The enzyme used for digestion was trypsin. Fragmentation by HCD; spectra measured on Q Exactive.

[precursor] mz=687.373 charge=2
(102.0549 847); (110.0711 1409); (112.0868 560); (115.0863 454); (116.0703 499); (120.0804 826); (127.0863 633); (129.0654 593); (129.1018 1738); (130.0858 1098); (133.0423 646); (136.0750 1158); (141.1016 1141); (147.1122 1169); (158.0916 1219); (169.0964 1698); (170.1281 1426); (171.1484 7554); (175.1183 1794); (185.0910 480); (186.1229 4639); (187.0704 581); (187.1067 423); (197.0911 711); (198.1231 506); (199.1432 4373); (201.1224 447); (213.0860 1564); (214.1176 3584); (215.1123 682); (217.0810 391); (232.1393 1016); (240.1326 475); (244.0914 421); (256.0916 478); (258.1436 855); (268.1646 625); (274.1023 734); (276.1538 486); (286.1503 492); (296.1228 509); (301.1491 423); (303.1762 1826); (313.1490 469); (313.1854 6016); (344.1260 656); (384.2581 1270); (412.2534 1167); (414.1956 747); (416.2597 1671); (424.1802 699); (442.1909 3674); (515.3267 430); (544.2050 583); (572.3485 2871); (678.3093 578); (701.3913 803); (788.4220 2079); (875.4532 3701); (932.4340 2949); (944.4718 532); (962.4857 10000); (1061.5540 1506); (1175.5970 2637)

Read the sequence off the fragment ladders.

The precursor m/z of 687.373 at charge 2+ translates to a neutral mass of 1372.731 Da.

Reading the y ions from the C-terminus, with water plus a proton (19.018) as the start:
y1 175.1183: +156.1005 = R
y2 232.1393: +57.0210 = G
y3 303.1762: +71.0369 = A
y4 416.2597: +113.0835 = L/I
y5 515.3267: +99.0670 = V
y6 572.3485: +57.0218 = G
y7 701.3913: +129.0428 = E
y8 788.4220: +87.0307 = S
y9 875.4532: +87.0312 = S
y10 962.4857: +87.0325 = S
y11 1061.5540: +99.0683 = V
y12 1175.5970: +114.0430 = N
Difference between MH+ and the last y ion: 198.14 = a mass that would fit V + V

b-ion ladder, read starting at the N-terminus, from a single proton (1.007):
b2 199.1432: +198.1359 = a mass that would fit V + V
b3 313.1854: +114.0422 = N
b4 412.2534: +99.0680 = V

These steps get as far as [gap 198.1359]NVSSSEGVLAGR, leaving the gaps open. L stands for leucine or isoleucine, which have the same mass.

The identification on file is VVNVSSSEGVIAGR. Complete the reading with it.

- VV: calculated 198.137, observed 198.1359
Its calculated mass is 1372.731 Da, and the precursor gives 1372.731.

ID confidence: 0.99
Ion assignments: [(102.05, "imm. E"), (112.09, "imm. R-NH3"), (129.07, "internal AG"), (158.09, "y1-NH3"), (169.10, "internal VS-H2O"), (171.15, "a2"), (175.12, "y1"), (186.12, "internal VN-CO"), (187.07, "internal EG"), (187.11, "internal VS"), (199.14, "b2"), (214.12, "internal VN"), (215.11, "y2-NH3"), (217.08, "internal SE"), (232.14, "y2"), (256.09, "internal SEG-H2O"), (274.10, "internal SEG"), (286.15, "y3-NH3"), (301.15, "internal NVS"), (303.18, "y3"), (313.19, "b3"), (384.26, "a4"), (412.25, "b4"), (416.26, "y4"), (515.33, "y5"), (572.35, "y6"), (701.39, "y7"), (788.42, "y8"), (875.45, "y9"), (944.47, "y10-H2O"), (962.49, "y10"), (1061.55, "y11"), (1175.60, "y12")]